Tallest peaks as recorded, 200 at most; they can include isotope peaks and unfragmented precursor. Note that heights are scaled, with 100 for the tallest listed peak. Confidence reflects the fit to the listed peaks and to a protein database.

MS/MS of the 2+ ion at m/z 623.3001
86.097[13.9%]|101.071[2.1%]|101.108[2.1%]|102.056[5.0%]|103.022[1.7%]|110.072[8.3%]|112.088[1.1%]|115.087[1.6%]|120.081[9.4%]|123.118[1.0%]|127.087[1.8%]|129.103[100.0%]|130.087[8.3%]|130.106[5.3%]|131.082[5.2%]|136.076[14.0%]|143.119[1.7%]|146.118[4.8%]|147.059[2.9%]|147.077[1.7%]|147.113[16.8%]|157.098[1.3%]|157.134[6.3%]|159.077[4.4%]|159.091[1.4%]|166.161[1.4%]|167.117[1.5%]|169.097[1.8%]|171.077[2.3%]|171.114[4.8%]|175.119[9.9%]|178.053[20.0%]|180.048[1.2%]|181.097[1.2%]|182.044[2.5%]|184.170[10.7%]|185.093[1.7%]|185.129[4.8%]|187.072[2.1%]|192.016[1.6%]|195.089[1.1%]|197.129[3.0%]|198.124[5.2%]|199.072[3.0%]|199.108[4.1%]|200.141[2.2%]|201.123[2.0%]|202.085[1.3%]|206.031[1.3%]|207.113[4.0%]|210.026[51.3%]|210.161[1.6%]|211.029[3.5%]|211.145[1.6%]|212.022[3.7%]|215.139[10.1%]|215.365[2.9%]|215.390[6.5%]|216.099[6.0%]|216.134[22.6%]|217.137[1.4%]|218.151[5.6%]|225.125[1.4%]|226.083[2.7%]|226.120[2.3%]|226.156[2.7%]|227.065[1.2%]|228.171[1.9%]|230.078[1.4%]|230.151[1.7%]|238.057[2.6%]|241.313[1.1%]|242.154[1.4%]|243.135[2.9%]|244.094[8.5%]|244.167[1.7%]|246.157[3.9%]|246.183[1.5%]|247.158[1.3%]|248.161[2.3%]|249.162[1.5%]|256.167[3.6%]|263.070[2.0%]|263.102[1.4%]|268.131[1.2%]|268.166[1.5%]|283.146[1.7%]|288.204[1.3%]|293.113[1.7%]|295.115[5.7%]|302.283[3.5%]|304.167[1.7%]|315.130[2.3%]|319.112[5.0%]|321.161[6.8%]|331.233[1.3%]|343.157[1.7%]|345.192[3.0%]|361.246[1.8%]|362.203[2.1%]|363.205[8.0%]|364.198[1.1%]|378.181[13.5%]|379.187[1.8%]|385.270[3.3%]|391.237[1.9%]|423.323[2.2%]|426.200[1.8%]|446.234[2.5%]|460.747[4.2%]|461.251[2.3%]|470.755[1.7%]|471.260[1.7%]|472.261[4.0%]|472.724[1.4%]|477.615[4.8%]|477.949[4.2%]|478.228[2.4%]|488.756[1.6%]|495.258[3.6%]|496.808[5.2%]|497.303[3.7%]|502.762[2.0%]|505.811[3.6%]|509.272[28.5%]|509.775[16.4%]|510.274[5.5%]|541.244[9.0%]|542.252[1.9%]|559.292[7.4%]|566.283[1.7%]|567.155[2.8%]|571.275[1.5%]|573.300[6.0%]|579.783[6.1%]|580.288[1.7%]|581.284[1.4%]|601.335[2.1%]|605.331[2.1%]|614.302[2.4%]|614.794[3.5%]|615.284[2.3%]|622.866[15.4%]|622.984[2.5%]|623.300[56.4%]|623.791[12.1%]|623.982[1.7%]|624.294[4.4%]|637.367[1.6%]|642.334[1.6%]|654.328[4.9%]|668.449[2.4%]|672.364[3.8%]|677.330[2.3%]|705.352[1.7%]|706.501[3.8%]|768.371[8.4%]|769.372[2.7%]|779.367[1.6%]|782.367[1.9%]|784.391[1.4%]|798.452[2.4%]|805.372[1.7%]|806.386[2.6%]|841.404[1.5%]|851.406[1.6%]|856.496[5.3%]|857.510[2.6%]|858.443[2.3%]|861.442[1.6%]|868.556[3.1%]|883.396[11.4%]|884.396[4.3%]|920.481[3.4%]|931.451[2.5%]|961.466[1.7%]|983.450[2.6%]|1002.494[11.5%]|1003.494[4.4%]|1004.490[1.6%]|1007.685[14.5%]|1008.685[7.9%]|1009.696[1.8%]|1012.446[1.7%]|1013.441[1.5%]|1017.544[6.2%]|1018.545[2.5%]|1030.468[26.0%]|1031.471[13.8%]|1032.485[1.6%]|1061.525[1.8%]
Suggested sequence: SKFDNLYGC[Propionamide]K
Reliability: fair, 75%
Other possibilities: anything else (speculative, 25%)
Peak annotations: y1+ at 147.113, y2+ at 321.161, y3+ at 378.181, y4+ at 541.244, y5+ at 654.328, y6+ at 768.371, y7+ at 883.396, y8+ at 1030.468, y9++ at 579.783, b2+ at 216.134, b3+ at 363.205, b4+ at 478.228, b6+ at 705.352, y1-H2O+ at 129.103, y1-NH3+ at 130.087, y8-H2O+ at 1012.446, y9-NH3++ at 571.275, b2-H2O+ at 198.124, b2-NH3+ at 199.108, b3-H2O+ at 345.192, b7-NH3++ at 426.200, prec-H2O++ at 614.302, prec-NH3++ at 614.794, prec++ at 623.300, Imm-L/I at 86.097, Imm-K at 101.108, Imm-F at 120.081, Imm-Y at 136.076, y1-H2O+ M+1 at 130.106, b2+ M+1 at 217.137, y3+ M+1 at 379.187, y4+ M+1 at 542.252, y9++ M+1 at 580.288, y6+ M+1 at 769.372, y7+ M+1 at 884.396, y8-H2O+ M+1 at 1013.441, y8+ M+1 at 1031.471

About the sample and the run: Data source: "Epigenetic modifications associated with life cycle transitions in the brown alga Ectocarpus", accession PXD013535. Sample species: Ectocarpus siliculosus. The sample: strain: Ec32; material: histones from isolated nuclei; extract: acid-extracted histones, SDS-PAGE gel band, protease digest. Protease used: trypsin. Measured on Q Exactive HF-X (HCD).